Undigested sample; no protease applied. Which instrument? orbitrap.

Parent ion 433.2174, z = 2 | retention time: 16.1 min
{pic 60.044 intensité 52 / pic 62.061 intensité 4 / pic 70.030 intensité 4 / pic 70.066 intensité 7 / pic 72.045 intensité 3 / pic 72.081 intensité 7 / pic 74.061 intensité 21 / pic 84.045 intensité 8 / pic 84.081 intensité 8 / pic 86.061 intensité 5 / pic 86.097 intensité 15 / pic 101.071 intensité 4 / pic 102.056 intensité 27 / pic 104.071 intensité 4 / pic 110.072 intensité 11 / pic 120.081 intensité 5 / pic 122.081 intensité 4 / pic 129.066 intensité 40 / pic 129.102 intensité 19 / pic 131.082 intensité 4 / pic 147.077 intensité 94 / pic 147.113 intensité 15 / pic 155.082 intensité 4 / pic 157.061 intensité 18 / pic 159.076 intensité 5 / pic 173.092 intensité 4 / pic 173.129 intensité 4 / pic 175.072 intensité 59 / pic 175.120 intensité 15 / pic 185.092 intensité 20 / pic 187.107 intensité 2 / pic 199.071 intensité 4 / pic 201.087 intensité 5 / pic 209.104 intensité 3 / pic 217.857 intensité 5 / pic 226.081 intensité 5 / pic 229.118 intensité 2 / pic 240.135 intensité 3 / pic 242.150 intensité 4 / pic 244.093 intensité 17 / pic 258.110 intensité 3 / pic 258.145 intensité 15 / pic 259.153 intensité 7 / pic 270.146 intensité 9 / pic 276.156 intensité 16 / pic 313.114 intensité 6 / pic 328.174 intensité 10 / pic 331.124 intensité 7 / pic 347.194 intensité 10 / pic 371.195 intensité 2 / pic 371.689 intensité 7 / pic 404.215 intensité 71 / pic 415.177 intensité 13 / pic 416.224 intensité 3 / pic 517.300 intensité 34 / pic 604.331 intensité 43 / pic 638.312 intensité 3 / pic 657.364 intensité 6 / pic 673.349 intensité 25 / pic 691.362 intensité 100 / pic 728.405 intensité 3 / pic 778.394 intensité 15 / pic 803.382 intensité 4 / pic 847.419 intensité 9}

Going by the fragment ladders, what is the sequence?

Converting the precursor at m/z 433.2174 (2+) to neutral mass gives 864.420 Da.

Reading the y ions from the C-terminus, with water plus a proton (19.018) as the start:
y1 147.113: +128.095 = K
y2 276.156: +129.043 = E
y3 347.194: +71.038 = A
y4 404.215: +57.021 = G
y5 517.300: +113.085 = L/I
y6 604.331: +87.031 = S
y7 691.362: +87.031 = S
y8 778.394: +87.032 = S
What remains between the final y ion and the whole peptide (MH+)? 87.03 = S

The peptide matched here is SSSSIGAEK; its mass is calculated as 864.419 Da. The masses do not tell L from I, so that choice is not read from the ladders.

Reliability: 99%
Peak annotations: 60.044 a1, 84.045 imm. E-H2O, 84.081 imm. K-NH3, 86.097 imm. L/I, 101.071 internal-GA-CO, 102.056 imm. E, 129.066 internal-GA, 129.102 y1-H2O, 147.077 a2, 147.113 y1, 157.061 b2-H2O, 173.092 internal-AE-CO, 175.072 b2, 201.087 internal-AE, 242.150 internal-IGA, 244.093 b3-H2O, 258.110 internal-GAE, 258.145 y2-H2O, 259.153 y5++, 276.156 y2, 331.124 b4-H2O, 347.194 y3, 371.195 internal-IGAE, 404.215 y4, 517.300 y5, 604.331 y6, 673.349 y7-H2O, 691.362 y7, 778.394 y8